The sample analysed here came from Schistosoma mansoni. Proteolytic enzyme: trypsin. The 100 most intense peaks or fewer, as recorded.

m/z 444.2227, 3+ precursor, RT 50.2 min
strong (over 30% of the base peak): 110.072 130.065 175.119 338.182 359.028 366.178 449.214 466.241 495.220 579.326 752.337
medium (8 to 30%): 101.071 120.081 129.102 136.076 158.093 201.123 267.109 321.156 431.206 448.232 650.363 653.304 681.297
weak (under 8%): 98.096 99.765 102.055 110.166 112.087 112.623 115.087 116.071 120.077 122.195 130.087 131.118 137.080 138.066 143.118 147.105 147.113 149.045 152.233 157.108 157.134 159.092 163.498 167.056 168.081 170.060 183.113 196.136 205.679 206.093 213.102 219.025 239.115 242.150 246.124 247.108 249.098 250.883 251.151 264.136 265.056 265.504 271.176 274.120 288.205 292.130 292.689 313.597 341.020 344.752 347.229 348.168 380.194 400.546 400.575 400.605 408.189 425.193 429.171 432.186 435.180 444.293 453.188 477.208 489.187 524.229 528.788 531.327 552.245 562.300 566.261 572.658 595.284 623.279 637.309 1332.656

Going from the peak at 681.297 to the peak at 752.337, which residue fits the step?
That is a gap of 71.040, so it matches alanine (A) (residue mass 71.037).

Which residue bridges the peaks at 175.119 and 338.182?
Difference 163.063, in line with tyrosine (Y) (residue mass 163.063).

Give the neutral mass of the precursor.
That works out to 1329.646 Da: (m/z − 1.00728) × 3.

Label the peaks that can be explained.
175.119 y1 +R, 338.182 y2 +Y, 466.241 y3 +Q, 579.326 y4 +L, 650.363 y5 +A, 366.178 b3 +DLH, 495.220 b4 +E, 681.297 b5 +W, 752.337 b6 +A, 157.108 y1-H2O, 158.093 y1-NH3, 321.156 y2-NH3, 448.232 y3-H2O, 449.214 y3-NH3, 562.300 y4-NH3, 348.168 b3-H2O, 477.208 b4-H2O, 201.123 a2, 653.304 a5, 239.115 internal-HE-CO, 242.150 internal-LQ, 249.098 internal-HE-H2O, 251.151 internal-LH, 264.136 internal-QY-CO, 267.109 internal-HE, 292.130 internal-QY, 380.194 internal-LHE, 435.180 internal-HEW-H2O, 453.188 internal-HEW, 524.229 internal-HEWA, 101.071 immonium Q, 102.055 immonium E, 110.072 immonium H, 112.087 immonium R-NH3, 136.076 immonium Y, 159.092 immonium W, 137.080 immonium Y 13C

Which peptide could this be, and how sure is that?
1. DLHEWALQYR | 0.99